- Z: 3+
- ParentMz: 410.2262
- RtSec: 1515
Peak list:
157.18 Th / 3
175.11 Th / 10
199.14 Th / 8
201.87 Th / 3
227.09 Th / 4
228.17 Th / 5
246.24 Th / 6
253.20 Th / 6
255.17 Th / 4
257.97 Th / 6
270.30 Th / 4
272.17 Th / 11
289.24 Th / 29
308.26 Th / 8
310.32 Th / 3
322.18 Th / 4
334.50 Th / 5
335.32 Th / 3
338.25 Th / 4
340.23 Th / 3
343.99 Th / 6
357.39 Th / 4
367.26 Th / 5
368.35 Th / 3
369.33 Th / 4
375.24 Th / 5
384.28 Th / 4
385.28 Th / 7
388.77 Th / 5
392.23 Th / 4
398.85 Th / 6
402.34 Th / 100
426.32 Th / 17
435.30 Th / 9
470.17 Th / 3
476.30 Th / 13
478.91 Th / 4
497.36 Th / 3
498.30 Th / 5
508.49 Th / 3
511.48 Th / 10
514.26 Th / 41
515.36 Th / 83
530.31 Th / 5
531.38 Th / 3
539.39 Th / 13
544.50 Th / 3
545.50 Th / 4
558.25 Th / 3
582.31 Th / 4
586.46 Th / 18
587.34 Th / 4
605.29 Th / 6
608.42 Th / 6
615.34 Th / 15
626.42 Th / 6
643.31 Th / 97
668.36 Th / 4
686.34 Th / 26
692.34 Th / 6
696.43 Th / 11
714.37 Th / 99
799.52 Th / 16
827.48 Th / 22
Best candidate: LREDEALINR
Assignment confidence: firm, 99%
Not ruled out: none close
Mods: none
Molecular formula: C51H89N17O18
Monoisotopic mass: 1227.6571 Da
Mass error: -0.3 ppm
Backbone bonds with an ion: 7 of 9
Observed mass: 1227.657 Da
Peak assignments: y3 402.34, b6 714.37, b5 643.31, y4 515.36, b4 514.26, y2 289.24, a6 686.34, b7 827.48, y5 586.46, a5 615.34, b6-18 696.43, y2-17 272.17, y1 175.11, y3-17 385.28, b2-17 253.20, y4-17 498.30, y5+i 587.34, b2 270.30, b5(2+) 322.18, y3-18 384.28, y1-18 157.18

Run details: Recorded for this sample: run type: fraction series; organism: Candidatus Nanohaloarchaeum antarcticus with Halorubrum lacusprofundi (enrichment co-culture); material: cells (whole cell protein extract); extract: SDS-PAGE gel slice, in-gel trypsin digest; fraction: gel slice below 52 kDa. Proteolytic enzyme: trypsin. Instrument used: Orbitrap Fusion Lumos. Expect fragment mass errors of up to 0.5 m/z.